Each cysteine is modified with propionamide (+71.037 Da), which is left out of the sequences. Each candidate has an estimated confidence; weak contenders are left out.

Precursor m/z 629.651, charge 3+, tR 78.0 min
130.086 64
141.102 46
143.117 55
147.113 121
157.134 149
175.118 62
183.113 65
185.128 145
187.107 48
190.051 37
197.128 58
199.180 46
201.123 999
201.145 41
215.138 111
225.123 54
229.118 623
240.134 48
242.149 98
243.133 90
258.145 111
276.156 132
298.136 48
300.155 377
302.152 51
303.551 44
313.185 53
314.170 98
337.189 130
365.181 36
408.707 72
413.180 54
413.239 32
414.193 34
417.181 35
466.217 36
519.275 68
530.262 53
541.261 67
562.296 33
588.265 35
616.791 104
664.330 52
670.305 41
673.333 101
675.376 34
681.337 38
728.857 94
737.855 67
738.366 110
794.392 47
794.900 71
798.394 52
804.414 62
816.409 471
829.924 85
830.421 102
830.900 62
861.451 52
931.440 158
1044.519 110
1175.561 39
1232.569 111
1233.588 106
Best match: DLAIQ[Deamidated]LGMLDPAEKDEK (prob. 99%)
PTMs: deamidation on Q5 | Formula: C81H135N19O30S | Calculated monoisotopic mass: 1885.9343 Da | Explained intensity: 76% | Backbone bonds with an ion: 12 of 16 | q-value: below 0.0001 | Precursor neutral mass: 1885.931 Da
Peak annotations:
ion	m/z
y1-NH3+	130.086
y1+	147.113
int(LA-CO)	157.134
int(LA)	185.128
a2+	201.123
int(IQ[Deamidated]-CO)	215.138
b2+	229.118
int(IQ[Deamidated])	243.133
y2-H2O+	258.145
y2+	276.156
b3+	300.155
int(LGM)	302.152
int(AIQ[Deamidated])	314.170
y7++	408.707
b4+	413.239
int(GMLD)	417.181
y8++	466.217
y4+	519.275
int(PAEKD)	541.261
y11++	616.791
y12-H2O++	664.330
int(PAEKDE)	670.305
y12++	673.333
y13-H2O++	728.857
y13++	737.855
y14++	794.392
y14++ iso1	794.900
y7-H2O+	798.394
y7+	816.409
y15++	829.924
y15++ iso1	830.421
y8+	931.440
y9+	1044.519
y10+	1175.561
y11+	1232.569

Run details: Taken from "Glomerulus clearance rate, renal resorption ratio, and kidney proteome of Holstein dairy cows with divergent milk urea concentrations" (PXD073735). Biological source: Bos taurus. Recorded for this sample: strain: German Holstein; material: kidney cortex and medulla; medium: total mixed ration, 15% crude protein. Protein digestion was performed with trypsin. Measurements were performed with Q Exactive HF as the instrument.